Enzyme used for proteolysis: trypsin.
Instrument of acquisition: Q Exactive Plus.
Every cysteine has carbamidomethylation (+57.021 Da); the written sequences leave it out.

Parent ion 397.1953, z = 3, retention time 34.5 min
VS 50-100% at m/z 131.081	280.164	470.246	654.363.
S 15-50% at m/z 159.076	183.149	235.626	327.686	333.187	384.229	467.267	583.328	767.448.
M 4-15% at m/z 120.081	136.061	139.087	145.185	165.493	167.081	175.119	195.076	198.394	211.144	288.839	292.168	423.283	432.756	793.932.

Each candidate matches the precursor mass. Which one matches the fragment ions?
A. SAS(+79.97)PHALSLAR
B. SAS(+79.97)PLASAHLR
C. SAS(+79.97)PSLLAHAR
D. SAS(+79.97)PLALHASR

Candidate D: SAS(+79.97)PLALHASR. Looking at matched b and y ions, we get 5 for A, 9 for B, 5 for C and 12 for D.

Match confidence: 98%
Assigned peaks:
* 175.12 = y1 +R
* 333.19 = y3 +AS
* 470.25 = y4 +H
* 235.63 = y4++
* 583.33 = y5 +L
* 292.17 = y5++
* 654.36 = y6 +A
* 327.69 = y6++
* 767.45 = y7 +L
* 384.23 = y7++
* 432.76 = y8++ +P
* 288.84 = y8+++
* 159.08 = b2 +SA
* 467.27 = y9-H3PO4++
* 131.08 = a2
* 183.15 = internal PL-CO
* 211.14 = internal PL